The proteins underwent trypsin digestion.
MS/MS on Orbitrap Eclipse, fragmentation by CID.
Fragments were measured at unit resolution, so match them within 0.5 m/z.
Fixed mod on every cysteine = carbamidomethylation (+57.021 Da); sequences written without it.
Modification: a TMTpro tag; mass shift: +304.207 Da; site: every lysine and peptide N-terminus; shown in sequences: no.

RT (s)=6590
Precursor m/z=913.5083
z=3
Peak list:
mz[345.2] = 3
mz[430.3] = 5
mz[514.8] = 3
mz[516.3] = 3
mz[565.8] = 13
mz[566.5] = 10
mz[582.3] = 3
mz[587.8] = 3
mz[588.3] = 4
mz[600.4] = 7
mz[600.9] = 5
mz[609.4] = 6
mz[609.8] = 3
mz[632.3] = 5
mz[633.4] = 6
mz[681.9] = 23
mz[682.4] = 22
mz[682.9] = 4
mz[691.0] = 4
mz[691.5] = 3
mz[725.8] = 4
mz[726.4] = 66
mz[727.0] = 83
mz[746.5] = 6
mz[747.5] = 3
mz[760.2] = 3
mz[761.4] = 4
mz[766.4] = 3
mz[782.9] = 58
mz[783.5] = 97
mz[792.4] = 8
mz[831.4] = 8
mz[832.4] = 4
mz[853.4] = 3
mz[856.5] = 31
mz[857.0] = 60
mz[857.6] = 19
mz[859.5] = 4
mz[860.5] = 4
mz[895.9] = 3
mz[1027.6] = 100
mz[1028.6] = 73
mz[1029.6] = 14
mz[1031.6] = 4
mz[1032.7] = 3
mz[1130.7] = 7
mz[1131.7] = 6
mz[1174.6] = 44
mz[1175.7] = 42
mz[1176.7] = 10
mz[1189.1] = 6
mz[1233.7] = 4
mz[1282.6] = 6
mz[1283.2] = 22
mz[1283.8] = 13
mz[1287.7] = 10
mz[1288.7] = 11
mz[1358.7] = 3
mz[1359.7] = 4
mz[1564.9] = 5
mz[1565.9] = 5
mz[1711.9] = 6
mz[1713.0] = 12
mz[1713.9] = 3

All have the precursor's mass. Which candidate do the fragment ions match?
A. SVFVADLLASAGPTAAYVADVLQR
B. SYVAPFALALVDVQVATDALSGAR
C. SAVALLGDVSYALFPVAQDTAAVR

Candidate C, SAVALLGDVSYALFPVAQDTAAVR.

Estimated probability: 0.99
Marked peaks:
345.2 → y(3)
565.8 → b(9) 2+
587.8 → y(11) 2+
632.3 → y(6)
633.4 → b(4)
726.4 → b(12) 2+
746.5 → b(5)
747.5 → b(5) iso1
760.2 → y(7)
761.4 → y(14) 2+
782.9 → b(13) 2+
831.4 → y(8)
832.4 → y(8) iso1
856.5 → b(14) 2+
859.5 → b(6)
1027.6 → y(10)
1028.6 → y(10) iso1
1031.6 → b(8)
1032.7 → b(8) iso1
1130.7 → b(9)
1131.7 → b(9) iso1
1174.6 → y(11)
1283.2 → b(23) 2+
1287.7 → y(12)
1358.7 → y(13)
1564.9 → b(13)
1565.9 → b(13) iso1
1711.9 → b(14)